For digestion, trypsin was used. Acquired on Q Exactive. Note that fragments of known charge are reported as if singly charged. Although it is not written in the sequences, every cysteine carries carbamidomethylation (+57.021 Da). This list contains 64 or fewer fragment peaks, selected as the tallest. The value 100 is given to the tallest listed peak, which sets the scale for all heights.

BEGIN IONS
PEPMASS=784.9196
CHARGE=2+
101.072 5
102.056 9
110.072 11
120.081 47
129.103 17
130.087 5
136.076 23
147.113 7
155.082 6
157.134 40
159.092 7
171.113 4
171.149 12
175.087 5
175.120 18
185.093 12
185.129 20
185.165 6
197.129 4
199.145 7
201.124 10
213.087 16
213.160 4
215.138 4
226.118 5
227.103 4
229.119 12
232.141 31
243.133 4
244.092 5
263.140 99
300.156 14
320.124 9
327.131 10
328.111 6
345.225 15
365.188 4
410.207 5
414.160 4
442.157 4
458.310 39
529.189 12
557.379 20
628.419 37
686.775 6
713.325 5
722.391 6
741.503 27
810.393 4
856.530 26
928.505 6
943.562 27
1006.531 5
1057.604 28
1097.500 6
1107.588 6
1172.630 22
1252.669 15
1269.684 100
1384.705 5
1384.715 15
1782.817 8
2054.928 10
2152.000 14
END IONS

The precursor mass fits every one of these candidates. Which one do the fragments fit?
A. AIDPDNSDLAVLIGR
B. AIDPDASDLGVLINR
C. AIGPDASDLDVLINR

A, peptide AIDPDNSDLAVLIGR. The counts of b and y ions that match are 15 for A, 7 for B and 3 for C.

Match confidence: very high, 99%
Explained peaks:
157.134	a2
171.113	internal AV
175.120	y1
185.093	internal DP-CO
185.129	b2
185.165	internal VL-CO
201.124	internal ID-CO
213.087	internal DP
213.160	internal VL
229.119	internal ID
232.141	y2
300.156	b3
327.131	internal PDN
345.225	y3
414.160	internal PDNS
442.157	internal DPDN
458.310	y4
529.189	internal PDNSD
557.379	y5
628.419	y6
741.503	y7
856.530	y8
943.562	y9
1057.604	y10
1172.630	y11
1269.684	y12
1384.705	y13